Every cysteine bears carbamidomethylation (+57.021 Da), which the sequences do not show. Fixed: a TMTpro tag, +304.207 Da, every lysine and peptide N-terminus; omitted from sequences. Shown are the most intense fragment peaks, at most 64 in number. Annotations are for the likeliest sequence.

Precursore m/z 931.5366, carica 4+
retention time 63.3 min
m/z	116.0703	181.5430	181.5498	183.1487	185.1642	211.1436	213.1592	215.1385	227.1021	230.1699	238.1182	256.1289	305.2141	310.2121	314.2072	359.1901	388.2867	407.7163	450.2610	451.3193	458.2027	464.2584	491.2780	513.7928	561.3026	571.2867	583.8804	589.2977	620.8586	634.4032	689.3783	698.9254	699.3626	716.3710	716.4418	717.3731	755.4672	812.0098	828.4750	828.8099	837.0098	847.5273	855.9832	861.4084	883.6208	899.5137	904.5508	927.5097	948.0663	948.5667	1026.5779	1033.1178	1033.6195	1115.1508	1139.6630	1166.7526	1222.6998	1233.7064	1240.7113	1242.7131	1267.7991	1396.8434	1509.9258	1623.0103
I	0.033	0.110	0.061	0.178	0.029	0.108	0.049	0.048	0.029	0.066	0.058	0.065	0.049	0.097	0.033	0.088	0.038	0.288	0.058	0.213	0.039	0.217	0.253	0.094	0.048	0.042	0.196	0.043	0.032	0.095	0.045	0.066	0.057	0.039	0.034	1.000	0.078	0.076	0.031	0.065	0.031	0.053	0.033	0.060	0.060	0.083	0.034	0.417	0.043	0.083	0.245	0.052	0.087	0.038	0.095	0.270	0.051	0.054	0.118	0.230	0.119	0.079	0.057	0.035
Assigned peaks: {"717.3731": "b4+", "927.5097": "b6+", "1166.7526": "y4+", "491.2780": "b2+", "1026.5779": "b7+", "451.3193": "y1+", "583.8804": "y4++", "183.1487": "internal PI-CO", "1267.7991": "y5+", "1240.7113": "b9+", "211.1436": "internal PI", "310.2121": "internal PIV", "634.4032": "y5++", "1139.6630": "b8+", "1033.6195": "y13++ isotope", "948.5667": "y11++ isotope", "899.5137": "a6+", "1396.8434": "y6+", "755.4672": "y7++", "812.0098": "y8++", "698.9254": "y6++", "828.8099": "y17+++ isotope", "256.1289": "internal TPG", "883.6208": "y2+", "238.1182": "internal TPG-H2O", "699.3626": "b4-H2O+", "1509.9258": "y7+", "1233.7064": "y17-NH3++", "847.5273": "y9++", "1033.1178": "y13++", "1222.6998": "b9-H2O+", "213.1592": "internal IV", "305.2141": "intact tag", "215.1385": "internal LT", "689.3783": "a4+", "589.2977": "internal PGTYGL", "948.0663": "y11++", "1623.0103": "y8+", "904.5508": "y10++", "716.4418": "internal PWK", "314.2072": "internal VLT", "828.4750": "y17+++", "185.1642": "internal IV-CO", "227.1021": "internal EP"}
Potential peptides:
- GEPEPIVLTPGTYGLSNALLETPWKK [0.99]
Monoisotopic mass: 3722.1116 Da | Error: +1.5 ppm | Matched intensity: 75% | Stretches of unproven order: G1-E2, P3-E4, P5-I6, P10-Y13, G14-L15, P23-W24

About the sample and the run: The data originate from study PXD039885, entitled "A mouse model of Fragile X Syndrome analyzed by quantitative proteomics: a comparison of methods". Derived from Mus musculus. Cryopulverized cerebellum lysed by sonication, DTT/CAA, SP3 cleanup and on-bead Trypsin/LysC digestion; TMTpro labeling and high pH reverse phase fractionation; EASY-nLC 1200, 50 cm EASY-Spray column, Orbitrap Eclipse with MS2, SPS-MS3 or RTS-MS3 acquisition. The enzyme used for digestion was trypsin. The measurements used Orbitrap Eclipse as the mass spectrometer and HCD for fragmentation.